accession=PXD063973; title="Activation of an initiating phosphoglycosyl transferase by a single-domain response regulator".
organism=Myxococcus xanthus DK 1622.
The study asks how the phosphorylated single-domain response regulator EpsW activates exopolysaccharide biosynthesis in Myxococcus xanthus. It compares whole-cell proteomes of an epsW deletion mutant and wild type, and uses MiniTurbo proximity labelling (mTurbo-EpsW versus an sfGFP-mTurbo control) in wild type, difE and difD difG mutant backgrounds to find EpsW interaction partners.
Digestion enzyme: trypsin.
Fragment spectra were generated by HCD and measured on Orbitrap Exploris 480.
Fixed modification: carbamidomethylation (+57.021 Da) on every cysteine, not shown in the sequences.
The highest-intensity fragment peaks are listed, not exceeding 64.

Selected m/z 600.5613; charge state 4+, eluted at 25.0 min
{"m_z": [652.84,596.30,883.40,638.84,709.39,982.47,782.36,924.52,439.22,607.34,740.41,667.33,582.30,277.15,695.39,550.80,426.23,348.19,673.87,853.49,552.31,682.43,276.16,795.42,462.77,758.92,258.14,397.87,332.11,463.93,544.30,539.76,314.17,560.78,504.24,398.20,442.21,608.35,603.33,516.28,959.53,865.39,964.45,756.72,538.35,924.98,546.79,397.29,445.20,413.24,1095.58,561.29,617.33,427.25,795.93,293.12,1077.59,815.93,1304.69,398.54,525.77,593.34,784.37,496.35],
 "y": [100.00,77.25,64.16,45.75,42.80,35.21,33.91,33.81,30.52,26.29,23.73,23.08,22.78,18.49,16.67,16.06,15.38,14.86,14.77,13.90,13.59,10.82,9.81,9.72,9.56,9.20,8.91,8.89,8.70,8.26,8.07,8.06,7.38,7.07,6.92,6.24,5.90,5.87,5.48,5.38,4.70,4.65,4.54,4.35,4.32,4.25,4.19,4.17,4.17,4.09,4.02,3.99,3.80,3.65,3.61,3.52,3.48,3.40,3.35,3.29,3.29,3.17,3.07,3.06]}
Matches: {"IAEVLRPHDCLIVTDDIYEK": "99%"}
Modified residues: only the fixed ones | Chemical formula: C106H171N27O34S | Precursor mass error: -1.7 ppm | Share of listed intensity explained: 57% | Organism: Myxococcus xanthus | Neutral mass: 2398.216 Da
Peaks accounted for:
258.14 y2-18
276.16 y2
277.15 int(IY)
314.17 b3
332.11 int(TDD)
397.87 b10(3+)
413.24 b4
439.22 y3
442.21 y7(2+)
445.20 int(TDDI)
516.28 b9(2+)
552.31 y4
596.30 b10(2+)
652.84 b11(2+)
667.33 y5
682.43 b6
709.39 b12(2+)
758.92 b13(2+)
782.36 y6
865.39 y7-18
883.40 y7
964.45 y8-18
982.47 y8